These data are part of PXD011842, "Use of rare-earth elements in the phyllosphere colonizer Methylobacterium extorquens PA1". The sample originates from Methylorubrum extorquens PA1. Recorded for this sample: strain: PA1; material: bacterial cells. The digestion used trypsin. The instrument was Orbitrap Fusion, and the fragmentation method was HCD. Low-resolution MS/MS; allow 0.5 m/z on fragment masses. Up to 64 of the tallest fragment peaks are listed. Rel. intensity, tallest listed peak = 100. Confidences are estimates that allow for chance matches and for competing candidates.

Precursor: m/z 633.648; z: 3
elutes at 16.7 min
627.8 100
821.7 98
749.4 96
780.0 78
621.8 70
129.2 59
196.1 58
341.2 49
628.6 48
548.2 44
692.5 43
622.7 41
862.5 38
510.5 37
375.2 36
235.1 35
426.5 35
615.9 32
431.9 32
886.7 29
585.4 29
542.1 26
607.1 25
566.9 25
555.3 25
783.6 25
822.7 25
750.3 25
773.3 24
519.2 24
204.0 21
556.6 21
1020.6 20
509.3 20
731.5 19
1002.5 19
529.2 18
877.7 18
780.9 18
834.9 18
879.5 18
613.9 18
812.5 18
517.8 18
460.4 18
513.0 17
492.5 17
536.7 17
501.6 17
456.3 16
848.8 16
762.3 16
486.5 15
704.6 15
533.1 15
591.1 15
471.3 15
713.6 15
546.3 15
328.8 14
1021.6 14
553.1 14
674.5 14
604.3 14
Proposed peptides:
  [+27.9949]-TKPHC[+57.0215]NIGTIGHVDHGK (outside chance)
Interpreted peaks: y_1-H2O at 129.2, y_2 at 204.0, y_3 at 341.2, y_7(2+) at 375.2, y_8(2+) at 431.9, y_4 at 456.3, b_9-H2O(2+) or y_10(2+) at 510.5, b_9(2+) at 519.2, y_15(3+) at 548.2, y_5 at 555.3, b_11(2+) at 604.3, precursor-H2O(3+) at 627.8, y_6 at 692.5, y_13(2+) at 704.6, b_13-H2O(2+) at 713.6, y_7 at 749.4, y_7+i at 750.3, y_14(2+) at 773.3, b_14(2+) at 780.0, y_15(2+) at 821.7, b_15(2+) at 848.8, y_8 at 862.5, b_7 at 879.5, y_10-H2O at 1002.5, y_10 at 1020.6, y_10+i at 1021.6